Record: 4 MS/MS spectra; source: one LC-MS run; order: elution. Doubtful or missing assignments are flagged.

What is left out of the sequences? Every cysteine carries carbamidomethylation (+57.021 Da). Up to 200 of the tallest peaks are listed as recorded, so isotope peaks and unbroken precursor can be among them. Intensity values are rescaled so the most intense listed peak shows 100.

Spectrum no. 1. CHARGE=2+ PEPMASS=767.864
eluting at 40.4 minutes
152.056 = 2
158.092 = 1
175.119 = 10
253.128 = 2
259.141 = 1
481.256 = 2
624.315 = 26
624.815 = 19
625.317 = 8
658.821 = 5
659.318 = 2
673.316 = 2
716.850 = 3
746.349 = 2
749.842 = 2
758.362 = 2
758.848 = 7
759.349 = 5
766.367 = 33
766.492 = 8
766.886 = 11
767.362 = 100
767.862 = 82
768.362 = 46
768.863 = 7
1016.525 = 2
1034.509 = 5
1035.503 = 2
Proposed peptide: TAKHGEFDKWCR
Confidence: uncertain
Also possible: nothing close
Ions assigned: y1 at 175.119, b6 at 624.315, y1-17 at 158.092, y5-18 at 746.349, y10-17^2 at 673.316, prec-18^2 at 758.848, prec^2 at 767.862, b6 13C at 625.317, prec-18^2 13C at 759.349, prec^2 13C at 768.362, prec^2 13C2 at 768.863

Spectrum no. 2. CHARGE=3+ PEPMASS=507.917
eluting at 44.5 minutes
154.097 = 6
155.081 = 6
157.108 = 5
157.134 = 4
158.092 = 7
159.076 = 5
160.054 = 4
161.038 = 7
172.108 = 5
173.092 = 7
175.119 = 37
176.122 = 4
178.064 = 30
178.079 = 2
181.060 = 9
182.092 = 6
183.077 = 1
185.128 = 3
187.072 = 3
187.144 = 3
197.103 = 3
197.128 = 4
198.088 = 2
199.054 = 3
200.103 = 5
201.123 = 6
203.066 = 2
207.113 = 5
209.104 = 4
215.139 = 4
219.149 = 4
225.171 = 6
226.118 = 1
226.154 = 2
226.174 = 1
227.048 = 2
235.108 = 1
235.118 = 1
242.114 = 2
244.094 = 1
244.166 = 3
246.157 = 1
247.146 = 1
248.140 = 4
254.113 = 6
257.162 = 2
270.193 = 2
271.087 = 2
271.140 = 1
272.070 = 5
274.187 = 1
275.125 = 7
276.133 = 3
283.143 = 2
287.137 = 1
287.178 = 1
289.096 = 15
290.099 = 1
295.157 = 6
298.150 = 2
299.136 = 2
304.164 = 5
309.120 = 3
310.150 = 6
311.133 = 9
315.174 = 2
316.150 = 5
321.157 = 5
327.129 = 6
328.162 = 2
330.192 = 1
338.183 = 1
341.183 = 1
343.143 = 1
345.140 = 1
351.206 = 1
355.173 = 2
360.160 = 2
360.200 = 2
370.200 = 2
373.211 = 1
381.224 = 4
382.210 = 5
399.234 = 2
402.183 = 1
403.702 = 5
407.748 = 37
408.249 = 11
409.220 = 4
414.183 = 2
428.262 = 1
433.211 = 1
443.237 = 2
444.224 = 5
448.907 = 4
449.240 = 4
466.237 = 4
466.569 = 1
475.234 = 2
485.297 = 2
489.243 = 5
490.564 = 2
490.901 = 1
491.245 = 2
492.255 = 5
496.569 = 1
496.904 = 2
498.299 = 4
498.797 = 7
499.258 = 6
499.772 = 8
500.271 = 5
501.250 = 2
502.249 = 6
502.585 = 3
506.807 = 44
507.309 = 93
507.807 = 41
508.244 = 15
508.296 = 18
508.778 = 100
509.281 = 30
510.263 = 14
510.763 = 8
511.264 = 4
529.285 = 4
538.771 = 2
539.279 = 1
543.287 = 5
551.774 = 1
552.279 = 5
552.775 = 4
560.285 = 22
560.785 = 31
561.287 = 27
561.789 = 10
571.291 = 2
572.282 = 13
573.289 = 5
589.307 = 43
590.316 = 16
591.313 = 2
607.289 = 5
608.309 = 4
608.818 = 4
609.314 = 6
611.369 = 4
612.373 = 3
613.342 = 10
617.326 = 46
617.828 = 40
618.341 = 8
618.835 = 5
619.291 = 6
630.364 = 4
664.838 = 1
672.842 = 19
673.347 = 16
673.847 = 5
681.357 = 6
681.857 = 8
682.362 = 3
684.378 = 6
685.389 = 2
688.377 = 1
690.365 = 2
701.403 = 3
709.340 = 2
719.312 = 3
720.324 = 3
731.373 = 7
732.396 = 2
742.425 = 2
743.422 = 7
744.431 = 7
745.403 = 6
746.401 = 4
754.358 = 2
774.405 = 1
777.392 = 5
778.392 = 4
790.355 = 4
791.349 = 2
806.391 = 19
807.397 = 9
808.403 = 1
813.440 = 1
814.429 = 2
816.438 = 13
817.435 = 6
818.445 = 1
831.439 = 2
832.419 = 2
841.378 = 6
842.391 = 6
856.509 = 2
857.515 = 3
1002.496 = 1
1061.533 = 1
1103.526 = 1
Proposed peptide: CQLTGRPHAYYR
Confidence: secure
Also possible: nothing close
Ions assigned: y1 at 175.119, y2 at 338.183, y3 at 501.250, y4 at 572.282, y5 at 709.340, y5^2 at 355.173, y6 at 806.391, y6^2 at 403.702, y8^2 at 510.263, y9^2 at 560.785, y10^2 at 617.326, y11^2 at 681.357, b2 at 289.096, b3 at 402.183, y1-18 at 157.108, y1-17 at 158.092, y2-17 at 321.157, y8-17 at 1002.496, y9-18^2 at 551.774, y10-17^2 at 608.818, y11-17^2 at 672.842, b2-18 at 271.087, b2-17 at 272.070, int(TGR) at 315.174, int(LTGR) at 428.262, y1 13C at 176.122, b2 13C at 290.099, y8^2 13C at 510.763, y8^2 13C2 at 511.264, y9^2 13C at 561.287, y9^2 13C2 at 561.789, y4 13C at 573.289, y10-17^2 13C at 609.314, y10^2 13C at 617.828, y11-17^2 13C at 673.347, y11-17^2 13C2 at 673.847, y11^2 13C at 681.857, y11^2 13C2 at 682.362, y6 13C at 807.397, y6 13C2 at 808.403

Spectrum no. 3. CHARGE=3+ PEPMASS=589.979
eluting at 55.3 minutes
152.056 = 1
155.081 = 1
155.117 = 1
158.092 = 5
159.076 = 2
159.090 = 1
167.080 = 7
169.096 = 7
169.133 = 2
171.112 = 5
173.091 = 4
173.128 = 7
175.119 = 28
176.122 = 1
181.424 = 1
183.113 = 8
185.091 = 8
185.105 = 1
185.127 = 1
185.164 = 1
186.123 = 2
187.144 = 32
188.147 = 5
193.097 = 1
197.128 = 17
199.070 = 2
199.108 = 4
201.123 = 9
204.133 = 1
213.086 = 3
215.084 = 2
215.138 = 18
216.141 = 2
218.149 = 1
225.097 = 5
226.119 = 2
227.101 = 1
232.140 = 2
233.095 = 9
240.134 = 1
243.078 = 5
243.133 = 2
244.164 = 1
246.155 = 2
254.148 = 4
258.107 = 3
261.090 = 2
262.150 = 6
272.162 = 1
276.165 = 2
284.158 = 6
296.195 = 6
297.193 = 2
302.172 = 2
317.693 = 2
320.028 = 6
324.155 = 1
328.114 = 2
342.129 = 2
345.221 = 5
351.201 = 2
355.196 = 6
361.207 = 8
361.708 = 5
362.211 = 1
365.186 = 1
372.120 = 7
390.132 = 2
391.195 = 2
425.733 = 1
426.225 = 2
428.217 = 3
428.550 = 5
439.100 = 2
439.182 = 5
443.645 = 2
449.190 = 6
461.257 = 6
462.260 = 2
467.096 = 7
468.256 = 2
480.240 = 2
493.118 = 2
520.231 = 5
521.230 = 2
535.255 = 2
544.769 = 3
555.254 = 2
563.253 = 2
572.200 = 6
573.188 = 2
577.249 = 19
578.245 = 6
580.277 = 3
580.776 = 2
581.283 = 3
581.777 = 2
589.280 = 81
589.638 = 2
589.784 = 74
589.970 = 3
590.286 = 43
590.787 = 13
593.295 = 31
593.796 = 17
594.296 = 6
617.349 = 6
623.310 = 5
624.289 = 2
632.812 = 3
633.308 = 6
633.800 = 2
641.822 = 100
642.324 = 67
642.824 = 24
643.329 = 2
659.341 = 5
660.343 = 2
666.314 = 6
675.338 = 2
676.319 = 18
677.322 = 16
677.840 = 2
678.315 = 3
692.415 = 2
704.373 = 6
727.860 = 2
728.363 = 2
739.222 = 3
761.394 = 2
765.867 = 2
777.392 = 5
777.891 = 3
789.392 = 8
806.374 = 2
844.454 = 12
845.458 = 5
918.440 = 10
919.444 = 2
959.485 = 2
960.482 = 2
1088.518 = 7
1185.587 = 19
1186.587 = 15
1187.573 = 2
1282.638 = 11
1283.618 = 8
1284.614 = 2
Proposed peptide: ITVTAPPEDGKANEAVR
Confidence: secure
Also possible: nothing close
Ions assigned: y1 at 175.119, y3 at 345.221, y6 at 659.341, y8 at 844.454, y9 at 959.485, y9^2 at 480.240, y10 at 1088.518, y10^2 at 544.769, y11 at 1185.587, y11^2 at 593.295, y12 at 1282.638, y12^2 at 641.822, y14^2 at 727.860, y15^2 at 777.392, b2 at 215.138, y1-17 at 158.092, y12-18^2 at 632.812, y12-17^2 at 633.308, b2-18 at 197.128, b3-18 at 296.195, a2 at 187.144, int(TA-18) at 155.081, int(AP) at 169.096, int(AV) at 171.112, int(TA) at 173.091, int(TV-28) at 173.128, int(TV-18) at 183.113, int(GK) at 186.123, int(PE-28) at 199.108, int(TV) at 201.123, int(PE) at 227.101, int(VTA-18) at 254.148, int(VTA) at 272.162, int(TVT-18) at 284.158, int(TVT) at 302.172, int(PPE) at 324.155, int(PED) at 342.129, int(PPED) at 439.182, y1 13C at 176.122, a2 13C at 188.147, b2 13C at 216.141, y11^2 13C at 593.796, y11^2 13C2 at 594.296, y12^2 13C at 642.324, y12^2 13C2 at 642.824, y12^2 13C3 at 643.329, y6 13C at 660.343, y14^2 13C at 728.363, y15^2 13C at 777.891, y8 13C at 845.458, y9 13C at 960.482, y11 13C at 1186.587

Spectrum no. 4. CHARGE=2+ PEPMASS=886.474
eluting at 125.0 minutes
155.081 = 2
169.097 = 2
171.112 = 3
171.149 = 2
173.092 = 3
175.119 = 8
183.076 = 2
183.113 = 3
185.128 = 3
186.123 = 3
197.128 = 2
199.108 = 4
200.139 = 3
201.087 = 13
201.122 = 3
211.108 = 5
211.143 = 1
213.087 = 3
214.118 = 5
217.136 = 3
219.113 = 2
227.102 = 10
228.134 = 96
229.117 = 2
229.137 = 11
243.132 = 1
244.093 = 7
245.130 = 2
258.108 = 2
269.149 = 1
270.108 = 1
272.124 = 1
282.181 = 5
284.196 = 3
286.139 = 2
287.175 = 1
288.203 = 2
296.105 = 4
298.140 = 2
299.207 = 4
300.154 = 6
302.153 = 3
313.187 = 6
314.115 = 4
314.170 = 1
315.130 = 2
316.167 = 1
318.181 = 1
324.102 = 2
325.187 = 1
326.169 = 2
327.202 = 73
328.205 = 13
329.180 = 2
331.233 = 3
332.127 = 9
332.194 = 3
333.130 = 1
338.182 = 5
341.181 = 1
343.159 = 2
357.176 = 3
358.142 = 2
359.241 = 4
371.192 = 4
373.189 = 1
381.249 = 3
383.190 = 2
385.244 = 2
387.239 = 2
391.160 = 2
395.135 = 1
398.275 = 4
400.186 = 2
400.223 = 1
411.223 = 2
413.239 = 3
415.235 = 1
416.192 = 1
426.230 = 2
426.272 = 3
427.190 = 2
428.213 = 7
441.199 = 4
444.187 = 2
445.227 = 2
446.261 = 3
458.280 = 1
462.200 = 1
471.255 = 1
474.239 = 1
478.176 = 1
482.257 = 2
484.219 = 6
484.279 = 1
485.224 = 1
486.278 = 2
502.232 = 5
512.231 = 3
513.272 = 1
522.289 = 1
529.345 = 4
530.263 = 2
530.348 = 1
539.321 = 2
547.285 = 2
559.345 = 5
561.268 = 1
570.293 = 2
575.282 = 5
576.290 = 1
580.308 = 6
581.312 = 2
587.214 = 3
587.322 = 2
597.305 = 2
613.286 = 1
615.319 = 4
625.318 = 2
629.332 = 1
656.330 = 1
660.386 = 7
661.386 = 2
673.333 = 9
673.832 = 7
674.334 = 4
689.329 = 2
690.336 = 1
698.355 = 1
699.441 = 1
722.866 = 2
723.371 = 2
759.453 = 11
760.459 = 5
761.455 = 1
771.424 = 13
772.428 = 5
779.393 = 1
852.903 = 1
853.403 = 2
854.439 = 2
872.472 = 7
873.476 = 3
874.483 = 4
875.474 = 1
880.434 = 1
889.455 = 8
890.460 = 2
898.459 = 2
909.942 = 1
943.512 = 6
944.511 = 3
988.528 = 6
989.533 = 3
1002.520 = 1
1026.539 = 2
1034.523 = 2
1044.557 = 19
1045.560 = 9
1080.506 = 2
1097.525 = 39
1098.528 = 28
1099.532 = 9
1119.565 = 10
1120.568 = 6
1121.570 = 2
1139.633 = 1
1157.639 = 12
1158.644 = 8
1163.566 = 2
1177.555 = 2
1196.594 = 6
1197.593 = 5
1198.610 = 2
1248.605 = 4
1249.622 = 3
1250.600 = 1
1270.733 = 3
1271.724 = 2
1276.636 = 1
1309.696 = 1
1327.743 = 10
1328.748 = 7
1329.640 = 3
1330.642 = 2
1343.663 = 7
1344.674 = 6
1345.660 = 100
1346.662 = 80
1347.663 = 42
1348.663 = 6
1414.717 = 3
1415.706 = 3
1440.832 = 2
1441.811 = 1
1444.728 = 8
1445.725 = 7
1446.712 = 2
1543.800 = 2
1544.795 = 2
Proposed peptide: EAMLGLITATPDLDALK
Confidence: secure
Also possible: nothing close
Ions assigned: y3 at 331.233, y4 at 446.261, y5 at 559.345, y7 at 771.424, y8 at 872.472, y9 at 943.512, y10 at 1044.557, y11 at 1157.639, y12 at 1270.733, y13 at 1327.743, y14 at 1440.832, b2 at 201.087, b3 at 332.127, b5 at 502.232, b6 at 615.319, y10-18 at 1026.539, y11-18 at 1139.633, b2-18 at 183.076, b3-18 at 314.115, b5-18 at 484.219, b6-18 at 597.305, a2 at 173.092, a5 at 474.239, a6 at 587.322, b3 13C at 333.130, b5-18 13C at 485.224, y7 13C at 772.428, y8 13C at 873.476, y9 13C at 944.511, y10 13C at 1045.560, y11 13C at 1158.644, y13 13C at 1328.748
Probable second peptide in the scan: INVVPEMNDVMGLAIR, 2+, precursor 885.97. Ions: y1 at 175.119, b2 at 228.134, y2 at 288.203, b3 at 327.202, y3 at 359.241, b4 at 426.272, y5 at 529.345, y6 at 660.386, y7 at 759.453, y8 at 874.483, y9 at 988.528, y10 at 1119.565, y11 at 1248.605, y12 at 1345.660, y13 at 1444.728, y14 at 1543.800

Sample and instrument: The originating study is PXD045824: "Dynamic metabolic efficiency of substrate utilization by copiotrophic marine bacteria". The study's record names Alteromonas macleodii and Ruegeria pomeroyi DSS-3. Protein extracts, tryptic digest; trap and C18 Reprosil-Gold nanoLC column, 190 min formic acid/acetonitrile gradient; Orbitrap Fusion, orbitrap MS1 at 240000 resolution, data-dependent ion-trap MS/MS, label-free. Conditions of this sample: strain: DSS-3; material: cells; medium: acetate. Proteolysis was carried out with trypsin. Measured on Orbitrap Fusion.